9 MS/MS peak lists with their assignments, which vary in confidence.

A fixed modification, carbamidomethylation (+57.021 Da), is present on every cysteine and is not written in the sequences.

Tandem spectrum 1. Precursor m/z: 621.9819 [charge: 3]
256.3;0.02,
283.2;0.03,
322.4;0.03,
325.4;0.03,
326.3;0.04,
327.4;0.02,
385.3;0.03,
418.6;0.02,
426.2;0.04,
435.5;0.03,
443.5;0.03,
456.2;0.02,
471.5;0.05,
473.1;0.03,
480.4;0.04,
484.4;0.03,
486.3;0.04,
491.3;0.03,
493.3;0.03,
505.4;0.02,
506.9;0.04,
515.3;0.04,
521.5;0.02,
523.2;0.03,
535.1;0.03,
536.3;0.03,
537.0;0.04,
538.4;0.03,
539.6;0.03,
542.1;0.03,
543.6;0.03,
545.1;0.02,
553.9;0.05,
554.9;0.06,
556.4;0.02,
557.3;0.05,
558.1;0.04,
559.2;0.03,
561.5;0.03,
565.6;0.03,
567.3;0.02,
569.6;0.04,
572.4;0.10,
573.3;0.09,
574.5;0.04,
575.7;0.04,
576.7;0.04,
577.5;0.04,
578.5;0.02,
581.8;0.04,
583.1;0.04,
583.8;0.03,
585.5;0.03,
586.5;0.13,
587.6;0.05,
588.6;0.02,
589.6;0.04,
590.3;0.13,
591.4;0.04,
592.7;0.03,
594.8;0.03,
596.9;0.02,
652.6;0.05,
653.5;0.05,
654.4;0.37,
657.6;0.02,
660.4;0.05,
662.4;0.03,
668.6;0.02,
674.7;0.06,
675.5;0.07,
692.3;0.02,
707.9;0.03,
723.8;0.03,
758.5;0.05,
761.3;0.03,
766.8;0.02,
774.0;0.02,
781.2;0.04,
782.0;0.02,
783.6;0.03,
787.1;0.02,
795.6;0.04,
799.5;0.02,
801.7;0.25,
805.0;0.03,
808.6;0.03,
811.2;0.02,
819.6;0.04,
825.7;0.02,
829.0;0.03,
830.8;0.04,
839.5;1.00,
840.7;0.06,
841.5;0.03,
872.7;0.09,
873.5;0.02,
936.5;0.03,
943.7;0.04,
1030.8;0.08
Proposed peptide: unassigned

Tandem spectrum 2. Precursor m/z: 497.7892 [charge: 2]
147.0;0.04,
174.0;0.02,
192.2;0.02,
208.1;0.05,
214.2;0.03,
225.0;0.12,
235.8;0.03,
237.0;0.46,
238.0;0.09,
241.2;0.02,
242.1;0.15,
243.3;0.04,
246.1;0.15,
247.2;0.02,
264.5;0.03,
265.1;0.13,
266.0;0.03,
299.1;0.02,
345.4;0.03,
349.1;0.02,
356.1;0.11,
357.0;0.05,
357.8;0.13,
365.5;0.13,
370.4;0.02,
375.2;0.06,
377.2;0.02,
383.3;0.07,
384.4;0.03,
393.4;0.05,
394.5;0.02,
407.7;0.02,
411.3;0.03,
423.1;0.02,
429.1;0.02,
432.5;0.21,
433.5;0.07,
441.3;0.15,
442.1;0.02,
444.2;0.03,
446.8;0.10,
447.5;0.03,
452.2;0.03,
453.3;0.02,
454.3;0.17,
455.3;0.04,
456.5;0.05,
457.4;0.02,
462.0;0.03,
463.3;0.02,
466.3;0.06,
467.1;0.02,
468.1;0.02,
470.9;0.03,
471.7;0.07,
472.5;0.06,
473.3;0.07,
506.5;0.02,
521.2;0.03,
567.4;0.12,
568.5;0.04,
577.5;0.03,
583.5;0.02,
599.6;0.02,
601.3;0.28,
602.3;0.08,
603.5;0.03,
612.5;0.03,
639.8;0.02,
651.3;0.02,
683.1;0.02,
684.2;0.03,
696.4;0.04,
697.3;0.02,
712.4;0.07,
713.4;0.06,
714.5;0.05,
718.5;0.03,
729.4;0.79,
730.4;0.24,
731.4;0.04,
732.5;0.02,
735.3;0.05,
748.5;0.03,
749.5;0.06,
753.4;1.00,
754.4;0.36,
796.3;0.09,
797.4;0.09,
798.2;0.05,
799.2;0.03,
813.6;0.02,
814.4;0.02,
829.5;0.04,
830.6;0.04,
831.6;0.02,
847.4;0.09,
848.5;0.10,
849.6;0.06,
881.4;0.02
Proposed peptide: no peptide assigned

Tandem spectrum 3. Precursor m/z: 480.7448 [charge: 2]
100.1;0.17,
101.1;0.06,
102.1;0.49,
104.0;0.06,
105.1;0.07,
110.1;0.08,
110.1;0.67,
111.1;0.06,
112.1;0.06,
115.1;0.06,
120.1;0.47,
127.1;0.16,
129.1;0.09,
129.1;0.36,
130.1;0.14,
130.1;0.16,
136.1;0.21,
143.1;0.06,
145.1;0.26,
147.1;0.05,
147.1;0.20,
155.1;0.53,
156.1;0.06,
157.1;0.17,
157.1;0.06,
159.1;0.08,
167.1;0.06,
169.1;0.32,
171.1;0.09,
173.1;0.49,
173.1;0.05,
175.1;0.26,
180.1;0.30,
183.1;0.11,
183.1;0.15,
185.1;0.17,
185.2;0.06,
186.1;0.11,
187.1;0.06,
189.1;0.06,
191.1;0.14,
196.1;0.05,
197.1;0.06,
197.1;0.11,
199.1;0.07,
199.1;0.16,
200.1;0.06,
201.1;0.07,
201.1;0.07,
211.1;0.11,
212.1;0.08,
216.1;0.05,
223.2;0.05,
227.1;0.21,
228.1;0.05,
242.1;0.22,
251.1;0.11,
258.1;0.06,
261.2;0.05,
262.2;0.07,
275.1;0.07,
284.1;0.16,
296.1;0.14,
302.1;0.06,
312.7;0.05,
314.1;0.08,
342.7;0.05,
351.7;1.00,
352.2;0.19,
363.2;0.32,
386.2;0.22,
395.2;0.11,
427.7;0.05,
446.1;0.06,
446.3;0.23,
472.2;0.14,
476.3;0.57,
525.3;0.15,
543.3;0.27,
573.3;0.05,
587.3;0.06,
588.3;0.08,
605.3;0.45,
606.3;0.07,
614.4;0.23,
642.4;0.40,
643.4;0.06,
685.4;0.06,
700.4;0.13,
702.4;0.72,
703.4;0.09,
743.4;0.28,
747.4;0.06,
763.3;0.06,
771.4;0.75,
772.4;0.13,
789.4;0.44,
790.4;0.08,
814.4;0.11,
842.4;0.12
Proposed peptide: no confident match

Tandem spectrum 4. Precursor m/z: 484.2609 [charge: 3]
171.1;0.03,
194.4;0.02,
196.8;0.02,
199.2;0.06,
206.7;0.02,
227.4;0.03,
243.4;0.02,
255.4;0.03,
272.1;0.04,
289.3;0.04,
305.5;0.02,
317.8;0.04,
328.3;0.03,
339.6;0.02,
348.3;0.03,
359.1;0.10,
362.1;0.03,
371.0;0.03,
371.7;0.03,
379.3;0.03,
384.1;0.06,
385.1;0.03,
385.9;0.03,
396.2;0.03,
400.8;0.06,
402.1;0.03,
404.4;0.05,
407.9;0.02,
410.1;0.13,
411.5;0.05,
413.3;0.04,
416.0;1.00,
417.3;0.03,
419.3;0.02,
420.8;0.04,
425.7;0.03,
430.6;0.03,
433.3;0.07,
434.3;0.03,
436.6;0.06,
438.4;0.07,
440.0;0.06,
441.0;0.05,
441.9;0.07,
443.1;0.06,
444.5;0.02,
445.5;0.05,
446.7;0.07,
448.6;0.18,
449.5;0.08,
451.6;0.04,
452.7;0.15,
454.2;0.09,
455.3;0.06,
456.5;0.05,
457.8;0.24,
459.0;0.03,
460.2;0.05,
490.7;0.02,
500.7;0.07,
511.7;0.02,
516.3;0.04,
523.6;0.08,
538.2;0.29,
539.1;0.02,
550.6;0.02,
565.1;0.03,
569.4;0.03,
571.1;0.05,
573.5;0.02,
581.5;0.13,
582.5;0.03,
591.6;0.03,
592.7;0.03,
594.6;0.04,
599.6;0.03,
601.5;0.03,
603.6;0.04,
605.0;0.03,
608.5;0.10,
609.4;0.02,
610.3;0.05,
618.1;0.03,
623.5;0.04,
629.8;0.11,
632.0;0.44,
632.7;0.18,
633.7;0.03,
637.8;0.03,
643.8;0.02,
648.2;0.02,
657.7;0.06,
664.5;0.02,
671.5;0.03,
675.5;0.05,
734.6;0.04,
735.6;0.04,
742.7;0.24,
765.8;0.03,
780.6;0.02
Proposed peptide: (+42.01)-KFDEFNGVIK(+42.01)K(+42.01) [70%]; alternatively K(+42.01)FDEFNGVIK(+42.01)K(+42.01) [15%]
The doubt is over which residue is modified.
Identified fragments (best match):
433.3 → b3
632.0 → b10^2
742.7 → y6

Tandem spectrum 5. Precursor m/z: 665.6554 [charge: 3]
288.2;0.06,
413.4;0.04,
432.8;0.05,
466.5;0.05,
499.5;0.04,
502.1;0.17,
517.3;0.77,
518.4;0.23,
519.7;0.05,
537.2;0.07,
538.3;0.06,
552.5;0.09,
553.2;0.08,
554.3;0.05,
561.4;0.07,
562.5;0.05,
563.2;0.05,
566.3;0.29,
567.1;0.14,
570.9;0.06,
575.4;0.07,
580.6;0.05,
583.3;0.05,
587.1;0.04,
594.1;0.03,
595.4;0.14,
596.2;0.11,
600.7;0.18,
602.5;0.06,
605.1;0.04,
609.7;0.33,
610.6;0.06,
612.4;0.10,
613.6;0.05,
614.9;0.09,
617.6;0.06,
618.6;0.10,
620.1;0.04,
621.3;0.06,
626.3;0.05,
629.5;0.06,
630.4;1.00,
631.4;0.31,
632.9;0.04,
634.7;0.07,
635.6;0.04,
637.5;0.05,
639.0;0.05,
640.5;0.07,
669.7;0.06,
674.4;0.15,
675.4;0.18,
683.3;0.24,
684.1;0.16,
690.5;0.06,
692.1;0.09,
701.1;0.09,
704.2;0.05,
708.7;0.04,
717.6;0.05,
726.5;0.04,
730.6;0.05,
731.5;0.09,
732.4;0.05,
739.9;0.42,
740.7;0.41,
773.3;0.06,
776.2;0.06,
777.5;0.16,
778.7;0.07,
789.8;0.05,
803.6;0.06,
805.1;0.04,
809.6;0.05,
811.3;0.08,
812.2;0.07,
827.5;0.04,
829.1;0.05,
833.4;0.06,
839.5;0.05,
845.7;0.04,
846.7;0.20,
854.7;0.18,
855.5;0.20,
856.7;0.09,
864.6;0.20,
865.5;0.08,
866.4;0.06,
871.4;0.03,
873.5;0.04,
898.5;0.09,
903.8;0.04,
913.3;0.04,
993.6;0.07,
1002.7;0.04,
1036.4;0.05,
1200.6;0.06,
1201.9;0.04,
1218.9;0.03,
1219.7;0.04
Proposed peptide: no confident match

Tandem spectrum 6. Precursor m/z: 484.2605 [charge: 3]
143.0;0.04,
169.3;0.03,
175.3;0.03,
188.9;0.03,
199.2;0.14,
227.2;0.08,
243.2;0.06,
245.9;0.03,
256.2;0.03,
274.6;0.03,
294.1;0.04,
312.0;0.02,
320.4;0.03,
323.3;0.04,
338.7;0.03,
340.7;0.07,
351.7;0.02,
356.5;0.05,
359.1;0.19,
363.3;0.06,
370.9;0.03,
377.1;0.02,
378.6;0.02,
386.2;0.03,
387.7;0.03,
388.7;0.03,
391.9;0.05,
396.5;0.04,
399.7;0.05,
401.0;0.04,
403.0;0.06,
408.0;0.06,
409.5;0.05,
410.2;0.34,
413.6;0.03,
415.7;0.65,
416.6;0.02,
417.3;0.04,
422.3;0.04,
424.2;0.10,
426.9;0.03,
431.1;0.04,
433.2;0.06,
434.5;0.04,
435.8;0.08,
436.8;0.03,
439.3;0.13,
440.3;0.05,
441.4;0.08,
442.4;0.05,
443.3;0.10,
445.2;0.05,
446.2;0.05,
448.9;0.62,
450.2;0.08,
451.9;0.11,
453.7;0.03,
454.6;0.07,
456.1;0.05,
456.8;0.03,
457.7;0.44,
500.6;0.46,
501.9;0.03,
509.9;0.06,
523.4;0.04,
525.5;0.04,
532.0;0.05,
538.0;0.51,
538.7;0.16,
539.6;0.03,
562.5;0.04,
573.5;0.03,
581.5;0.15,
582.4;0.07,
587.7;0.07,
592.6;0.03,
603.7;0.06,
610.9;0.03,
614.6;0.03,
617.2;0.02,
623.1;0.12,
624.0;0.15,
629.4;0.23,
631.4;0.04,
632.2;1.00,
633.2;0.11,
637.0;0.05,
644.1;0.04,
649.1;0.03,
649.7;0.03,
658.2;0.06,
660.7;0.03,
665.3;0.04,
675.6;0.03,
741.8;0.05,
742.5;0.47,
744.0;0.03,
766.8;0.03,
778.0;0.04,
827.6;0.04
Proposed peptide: LET(+79.97)NK(+42.01)LRNVAK(+42.01) picked at isotope +1 [85%]
Molecular formula: C59H105N18O22P | Calculated mass: 1448.7388 Da
Identified fragments:
359.1 → y3
424.2 → b3
629.4 → y5
742.5 → y6

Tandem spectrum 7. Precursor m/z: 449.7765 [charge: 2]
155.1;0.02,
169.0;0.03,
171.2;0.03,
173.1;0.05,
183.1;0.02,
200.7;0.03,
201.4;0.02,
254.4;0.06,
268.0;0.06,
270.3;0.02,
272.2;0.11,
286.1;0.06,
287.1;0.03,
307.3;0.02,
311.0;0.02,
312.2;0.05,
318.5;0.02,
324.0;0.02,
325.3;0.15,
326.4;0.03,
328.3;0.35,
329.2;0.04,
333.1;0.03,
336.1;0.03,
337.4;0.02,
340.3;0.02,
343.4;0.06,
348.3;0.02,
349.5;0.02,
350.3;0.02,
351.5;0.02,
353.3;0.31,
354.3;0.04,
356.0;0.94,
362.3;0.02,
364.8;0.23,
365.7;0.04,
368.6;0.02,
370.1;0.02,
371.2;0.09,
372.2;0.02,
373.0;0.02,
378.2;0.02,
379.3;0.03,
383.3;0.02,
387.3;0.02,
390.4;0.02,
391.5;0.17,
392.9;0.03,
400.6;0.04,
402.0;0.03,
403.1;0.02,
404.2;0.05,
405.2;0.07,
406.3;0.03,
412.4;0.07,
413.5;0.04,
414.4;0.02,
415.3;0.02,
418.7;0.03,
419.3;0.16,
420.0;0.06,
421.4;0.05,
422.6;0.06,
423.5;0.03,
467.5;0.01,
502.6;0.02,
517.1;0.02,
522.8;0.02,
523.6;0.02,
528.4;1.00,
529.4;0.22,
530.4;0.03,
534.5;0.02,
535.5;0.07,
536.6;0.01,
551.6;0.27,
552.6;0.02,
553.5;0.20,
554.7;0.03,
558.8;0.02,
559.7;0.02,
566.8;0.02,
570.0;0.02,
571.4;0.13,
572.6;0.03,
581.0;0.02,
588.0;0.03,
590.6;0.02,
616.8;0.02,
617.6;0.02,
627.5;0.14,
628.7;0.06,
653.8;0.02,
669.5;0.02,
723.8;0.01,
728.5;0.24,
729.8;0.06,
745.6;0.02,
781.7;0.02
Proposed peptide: K(+42.01)SIKQVPG [75%]; alternatively (+42.01)-KSIKQVPG [15%]
The doubt is over which residue is modified.
Identified fragments (best match):
173.1 → y2
272.2 → y3
343.4 → a3
353.3 → b3-H2O
356.0 → y7-H2O^2
364.8 → y7^2
371.2 → b3
372.2 → b3 M+1
383.3 → y4-NH3
528.4 → y5
529.4 → y5 M+1
627.5 → b5
628.7 → b5 M+1
728.5 → y7

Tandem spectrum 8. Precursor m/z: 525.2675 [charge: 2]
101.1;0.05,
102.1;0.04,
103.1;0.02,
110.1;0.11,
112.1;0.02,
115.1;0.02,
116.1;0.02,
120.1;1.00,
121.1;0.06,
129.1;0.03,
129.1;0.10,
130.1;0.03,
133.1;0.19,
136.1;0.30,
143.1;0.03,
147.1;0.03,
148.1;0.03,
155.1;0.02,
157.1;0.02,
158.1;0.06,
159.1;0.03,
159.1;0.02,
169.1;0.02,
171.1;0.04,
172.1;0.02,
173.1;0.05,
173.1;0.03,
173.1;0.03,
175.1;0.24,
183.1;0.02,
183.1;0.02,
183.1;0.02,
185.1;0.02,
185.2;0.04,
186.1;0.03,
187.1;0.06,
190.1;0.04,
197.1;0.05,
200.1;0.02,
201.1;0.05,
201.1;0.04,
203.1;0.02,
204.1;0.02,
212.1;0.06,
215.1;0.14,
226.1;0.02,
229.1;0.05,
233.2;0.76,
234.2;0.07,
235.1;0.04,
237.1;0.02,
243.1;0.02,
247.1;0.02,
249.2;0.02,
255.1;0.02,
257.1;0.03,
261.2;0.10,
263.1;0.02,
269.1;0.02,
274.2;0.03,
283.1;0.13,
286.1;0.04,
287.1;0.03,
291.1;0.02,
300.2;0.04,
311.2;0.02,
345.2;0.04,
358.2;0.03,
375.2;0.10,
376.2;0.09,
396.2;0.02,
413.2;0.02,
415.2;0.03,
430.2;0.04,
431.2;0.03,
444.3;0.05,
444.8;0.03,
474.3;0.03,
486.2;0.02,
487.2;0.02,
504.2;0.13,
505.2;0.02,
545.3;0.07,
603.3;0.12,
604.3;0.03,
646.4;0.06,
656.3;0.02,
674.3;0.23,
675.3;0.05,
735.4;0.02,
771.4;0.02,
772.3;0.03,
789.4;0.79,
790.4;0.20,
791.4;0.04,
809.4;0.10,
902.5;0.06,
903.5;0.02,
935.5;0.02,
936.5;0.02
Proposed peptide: M(+15.99)LDGLEDLK [99%]
Molecular formula: C44H76N10O17S | Calculated mass: 1048.5111 Da
Identified fragments:
120.1 → a1
129.1 → y1-H2O
147.1 → y1
233.2 → a2
261.2 → b2
375.2 → y3
415.2 → b4-H2O
487.2 → y4-NH3
504.2 → y4
505.2 → y4 M+1
674.3 → y6
789.4 → y7
902.5 → y8

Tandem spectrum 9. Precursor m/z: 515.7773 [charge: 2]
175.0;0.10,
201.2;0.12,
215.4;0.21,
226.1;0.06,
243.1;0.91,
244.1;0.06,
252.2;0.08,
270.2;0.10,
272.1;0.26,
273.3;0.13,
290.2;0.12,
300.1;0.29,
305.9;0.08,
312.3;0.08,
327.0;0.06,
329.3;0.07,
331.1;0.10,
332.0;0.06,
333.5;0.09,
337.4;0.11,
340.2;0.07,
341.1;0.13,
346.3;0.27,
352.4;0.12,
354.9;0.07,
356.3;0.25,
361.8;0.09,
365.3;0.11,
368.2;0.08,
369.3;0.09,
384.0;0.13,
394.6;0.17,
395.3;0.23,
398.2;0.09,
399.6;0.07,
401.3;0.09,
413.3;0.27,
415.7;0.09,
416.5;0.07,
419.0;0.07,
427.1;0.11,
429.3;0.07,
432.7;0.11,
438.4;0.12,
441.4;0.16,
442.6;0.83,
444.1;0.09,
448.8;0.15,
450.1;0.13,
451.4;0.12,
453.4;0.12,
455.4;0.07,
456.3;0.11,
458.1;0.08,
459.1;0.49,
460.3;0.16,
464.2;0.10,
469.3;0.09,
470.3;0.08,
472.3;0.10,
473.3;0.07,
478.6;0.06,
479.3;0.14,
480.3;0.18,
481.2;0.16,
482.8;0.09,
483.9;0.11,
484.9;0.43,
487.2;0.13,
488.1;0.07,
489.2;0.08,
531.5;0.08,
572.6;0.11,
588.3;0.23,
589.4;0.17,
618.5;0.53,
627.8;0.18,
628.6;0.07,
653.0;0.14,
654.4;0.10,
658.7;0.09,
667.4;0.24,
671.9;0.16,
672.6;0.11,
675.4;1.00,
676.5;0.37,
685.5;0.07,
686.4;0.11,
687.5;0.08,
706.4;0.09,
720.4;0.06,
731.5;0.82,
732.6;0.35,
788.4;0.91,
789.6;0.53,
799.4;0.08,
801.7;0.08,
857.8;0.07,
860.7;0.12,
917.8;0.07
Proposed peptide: LQ(+0.98)LKDCPR [90%]
Molecular formula: C43H75N13O14S | Calculated mass: 1029.5277 Da
Identified fragments:
175.0 → y1
226.1 → b2-NH3
243.1 → b2
272.1 → y2
356.3 → b3
459.1 → y7^2
675.4 → y5
676.5 → y5 M+1
788.4 → y6
789.6 → y6 M+1

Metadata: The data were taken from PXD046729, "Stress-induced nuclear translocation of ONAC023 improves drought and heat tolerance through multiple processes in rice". The biological source of the sample is Oryza sativa. Instrument for these spectra: LTQ Orbitrap Velos. The fragment scans are low resolution (about ±0.5 m/z).